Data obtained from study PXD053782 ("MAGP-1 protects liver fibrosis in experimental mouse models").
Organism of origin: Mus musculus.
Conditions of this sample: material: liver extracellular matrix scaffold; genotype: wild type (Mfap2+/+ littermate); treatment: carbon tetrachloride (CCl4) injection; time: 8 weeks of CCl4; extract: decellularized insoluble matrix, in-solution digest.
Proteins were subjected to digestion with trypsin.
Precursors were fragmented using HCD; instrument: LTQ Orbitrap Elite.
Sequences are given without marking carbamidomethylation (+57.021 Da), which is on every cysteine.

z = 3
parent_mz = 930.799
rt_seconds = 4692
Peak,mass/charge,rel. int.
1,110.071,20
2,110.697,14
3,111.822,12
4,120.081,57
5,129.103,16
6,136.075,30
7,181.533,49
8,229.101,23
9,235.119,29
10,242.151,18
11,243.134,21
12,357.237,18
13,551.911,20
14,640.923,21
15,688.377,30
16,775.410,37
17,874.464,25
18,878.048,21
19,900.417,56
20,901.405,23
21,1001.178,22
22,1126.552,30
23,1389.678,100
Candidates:
1) APGPVDAYEIQFIPMTEGVSPPFTAR (0.60)
2) other (0.40)
Neutral mass: 2789.375 Da
Peak annotations:
| m/z | ion |
|---|---|
| 1389.678 | y(13) |
| 120.081 | imm. F |
| 900.417 | b(9) |
| 775.410 | y(7) |
| 688.377 | y(6) |
| 136.075 | imm. Y |
| 874.464 | y(8) |
| 229.101 | internal PM |
| 243.134 | internal EI |
| 242.151 | internal IQ |